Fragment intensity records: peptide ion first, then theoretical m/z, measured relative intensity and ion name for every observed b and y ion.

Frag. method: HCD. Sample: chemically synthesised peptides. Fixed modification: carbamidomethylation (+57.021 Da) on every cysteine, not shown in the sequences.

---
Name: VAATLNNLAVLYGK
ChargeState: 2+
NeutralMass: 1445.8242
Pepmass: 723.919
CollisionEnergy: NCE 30
mz: [147.113, 171.113, 204.134, 242.150, 343.198, 367.198, 439.261, 480.282, 579.350, 650.387, 877.514, 991.557, 1104.641, 1205.689, 1276.726]
ab: [31.01, 100.00, 44.80, 38.57, 19.37, 46.56, 38.72, 48.10, 21.33, 36.16, 29.57, 71.68, 32.96, 14.48, 20.09]
label: ["y1", "b2", "y2", "b3", "b4", "y3", "y8^2", "y4", "y5", "y6", "y8", "y9", "y10", "y11", "y12"]

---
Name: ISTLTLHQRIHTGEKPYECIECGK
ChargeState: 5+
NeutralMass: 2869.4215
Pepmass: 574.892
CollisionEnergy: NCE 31
mz: [147.113, 201.123, 204.134, 302.171, 364.165, 493.208, 525.806, 569.920, 578.244, 606.292, 642.292, 659.649, 702.335, 735.324, 748.021, 766.322, 785.716, 785.847, 819.398, 854.377, 857.093, 895.365, 1058.428, 1155.481]
ab: [21.22, 48.22, 20.80, 4.19, 35.55, 30.98, 4.50, 5.50, 32.50, 24.05, 8.99, 9.64, 46.19, 10.97, 92.68, 28.64, 34.96, 19.69, 100.00, 5.91, 33.42, 26.66, 8.73, 28.00]
label: ["y1", "b2", "y2", "b3", "y3", "y4", "b9^2", "y14^3", "y9^2", "y5", "y10^2", "y16^3", "y17^3", "y12^2", "y18^3", "y6", "y19^3", "y13^2", "y20^3", "y14^2", "y21^3", "y7", "y8", "y9"]

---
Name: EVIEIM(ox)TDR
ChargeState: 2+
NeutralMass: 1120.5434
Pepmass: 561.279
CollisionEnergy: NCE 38
mz: [175.119, 229.118, 290.146, 326.160, 342.202, 391.194, 471.245, 538.229, 651.313, 780.356, 893.440, 992.508]
ab: [65.97, 82.37, 11.38, 12.84, 8.29, 39.82, 4.17, 62.01, 90.23, 100.00, 57.13, 1.79]
label: ["y1", "b2", "y2", "y5^2", "b3", "y3", "b4", "y4", "y5", "y6", "y7", "y8"]

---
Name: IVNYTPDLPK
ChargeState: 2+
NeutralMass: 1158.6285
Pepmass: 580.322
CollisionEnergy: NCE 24
mz: [147.113, 213.160, 244.166, 327.203, 357.250, 417.224, 472.277, 474.245, 490.266, 523.779, 569.329, 591.314, 670.377, 803.393, 833.440, 916.477, 947.483, 1046.552]
ab: [0.78, 45.19, 7.78, 15.37, 2.76, 0.76, 0.63, 6.57, 3.03, 5.23, 20.41, 2.68, 24.52, 0.61, 20.63, 1.22, 100.00, 8.40]
label: ["y1", "b2", "y2", "b3", "y3", "y7^2", "y4", "y8^2", "b4", "y9^2", "y5", "b5", "y6", "b7", "y7", "b8", "y8", "y9"]

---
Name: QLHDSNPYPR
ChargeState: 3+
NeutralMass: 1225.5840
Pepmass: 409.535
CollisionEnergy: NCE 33
mz: [175.119, 266.648, 272.172, 379.209, 435.235, 532.288, 695.311]
ab: [71.34, 37.18, 100.00, 11.74, 33.91, 77.20, 19.12]
label: ["y1", "y4^2", "y2", "b3", "y3", "y4", "b6"]

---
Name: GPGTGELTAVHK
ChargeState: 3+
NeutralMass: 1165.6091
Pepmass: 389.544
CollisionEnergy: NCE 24
mz: [147.113, 155.081, 212.103, 227.642, 278.166, 284.172, 334.708, 383.240, 427.740, 454.277, 478.264, 499.215, 506.775, 555.325, 612.299, 668.409, 854.473]
ab: [30.18, 38.53, 8.81, 4.38, 24.06, 34.89, 13.17, 26.95, 29.64, 65.04, 21.45, 27.88, 100.00, 99.90, 15.59, 27.17, 20.86]
label: ["y1", "b2", "b3", "y4^2", "y5^2", "y2", "y6^2", "y3", "y8^2", "y4", "y9^2", "b6", "y10^2", "y5", "b7", "y6", "y8"]

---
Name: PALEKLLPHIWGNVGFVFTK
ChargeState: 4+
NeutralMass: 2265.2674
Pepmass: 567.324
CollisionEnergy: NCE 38
mz: [147.113, 169.097, 247.652, 248.160, 282.181, 321.186, 395.229, 411.224, 452.599, 490.614, 494.297, 500.303, 539.319, 556.845, 641.366, 649.885, 652.403, 678.395, 698.387, 735.417, 765.487, 797.456, 813.462, 999.599, 1112.683]
ab: [41.94, 62.70, 3.29, 79.20, 32.03, 2.79, 92.97, 33.69, 7.24, 3.86, 60.99, 61.23, 20.01, 29.47, 36.82, 11.18, 23.32, 38.09, 100.00, 43.41, 33.40, 5.65, 4.10, 13.28, 8.99]
label: ["y1", "b2", "y4^2", "y2", "b3", "y5^2", "y3", "b4", "b12^3", "b13^3", "y4", "b9^2", "b5", "b10^2", "y5", "b11^2", "b6", "b12^2", "y6", "b13^2", "b7", "y7", "b15^2", "b9", "b10"]